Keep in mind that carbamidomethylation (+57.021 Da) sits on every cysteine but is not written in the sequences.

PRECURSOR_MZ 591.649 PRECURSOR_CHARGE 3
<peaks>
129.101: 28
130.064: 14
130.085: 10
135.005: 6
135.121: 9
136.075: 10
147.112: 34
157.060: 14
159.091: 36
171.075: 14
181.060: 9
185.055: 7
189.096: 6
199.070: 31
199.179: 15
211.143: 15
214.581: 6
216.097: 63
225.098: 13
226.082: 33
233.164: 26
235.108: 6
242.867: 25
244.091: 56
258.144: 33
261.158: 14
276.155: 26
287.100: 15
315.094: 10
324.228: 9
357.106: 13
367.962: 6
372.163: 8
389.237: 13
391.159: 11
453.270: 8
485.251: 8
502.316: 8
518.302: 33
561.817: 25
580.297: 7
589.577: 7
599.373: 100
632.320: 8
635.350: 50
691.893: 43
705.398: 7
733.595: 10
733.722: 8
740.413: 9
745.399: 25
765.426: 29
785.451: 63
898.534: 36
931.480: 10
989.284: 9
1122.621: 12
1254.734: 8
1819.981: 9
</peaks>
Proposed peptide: NEFLFSHLWPLIEK 99%
Modified residues: none
Formula: C87H125N19O21
Explained intensity: 72%
Bonds covered: 12 of 13
From protein: Isoamyl acetate-hydrolyzing esterase 1 homolog (IAH1, Q2TAA2)
Observed mass: 1771.925 Da
Marked peaks: {"129.101": "y1-18", "130.085": "y1-17", "147.112": "y1", "159.091": "Imm-W", "211.143": "int. PL", "216.097": "a2", "225.098": "int. SH", "226.082": "b2-18", "233.164": "int. FL-28", "235.108": "int. FS", "244.091": "b2", "258.144": "y2-18", "261.158": "int. FL", "276.155": "y2", "324.228": "int. PLI", "372.163": "int. FSH", "389.237": "y3", "391.159": "b3", "453.270": "int. PLIE", "485.251": "int. LFSH", "502.316": "y4", "518.302": "y8^2+", "561.817": "y9^2+", "599.373": "y5", "635.350": "y10^2+", "691.893": "y11^2+", "765.426": "y12^2+", "785.451": "y6", "898.534": "y7", "1122.621": "y9"}

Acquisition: Sample organism: Homo sapiens. Conditions of this sample: strain: HCA2-hTert; material: primary fibroblasts; genotype: ATG7 knockout; treatment: heavy SILAC labeling (13C6 Arg, 13C6 Lys); time: 6 days of labeling; medium: SILAC MEM with 15% dialyzed FBS; setting: confluent quiescent culture. The technique used to fragment the peptides was HCD.